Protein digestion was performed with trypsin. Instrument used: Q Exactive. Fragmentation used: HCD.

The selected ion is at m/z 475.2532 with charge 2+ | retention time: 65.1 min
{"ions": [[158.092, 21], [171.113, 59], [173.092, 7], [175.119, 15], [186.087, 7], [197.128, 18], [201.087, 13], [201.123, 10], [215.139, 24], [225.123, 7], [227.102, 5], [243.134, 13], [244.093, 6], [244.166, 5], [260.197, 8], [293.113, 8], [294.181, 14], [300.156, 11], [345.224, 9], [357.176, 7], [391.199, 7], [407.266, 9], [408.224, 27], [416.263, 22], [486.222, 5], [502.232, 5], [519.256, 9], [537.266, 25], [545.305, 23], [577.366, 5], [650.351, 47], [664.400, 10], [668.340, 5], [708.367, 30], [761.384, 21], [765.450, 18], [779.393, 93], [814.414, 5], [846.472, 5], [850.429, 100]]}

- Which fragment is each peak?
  {"y2 +FK": 294.181, "y3 +N": 408.224, "y4 +E": 537.266, "y5 +L": 650.351, "y6 +E": 779.393, "y7 +A": 850.429, "b2 +VA": 171.113, "b3 +E": 300.156, "y3-NH3": 391.199, "y4-H2O": 519.256, "y6-H2O": 761.384, "internal AE-CO": 173.092, "internal AE": 201.087, "internal EL-CO": 215.139, "internal EL-H2O": 225.123, "internal EL": 243.134, "internal EN": 244.093, "internal LEN": 357.176, "internal ELEN": 486.222}

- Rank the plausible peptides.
  VAELENFK
Certainty: very strong, 99%

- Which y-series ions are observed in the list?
  y2, y3, y4, y5, y6 and y7.

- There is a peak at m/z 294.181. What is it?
  Ion y2 is the peak at m/z 294.181: the last 2 residues (FK), charge 1+.

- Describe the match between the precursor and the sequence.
  With a calculated m/z of 475.2531, the error comes to +0.2 ppm.

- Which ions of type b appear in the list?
  b2 and b3.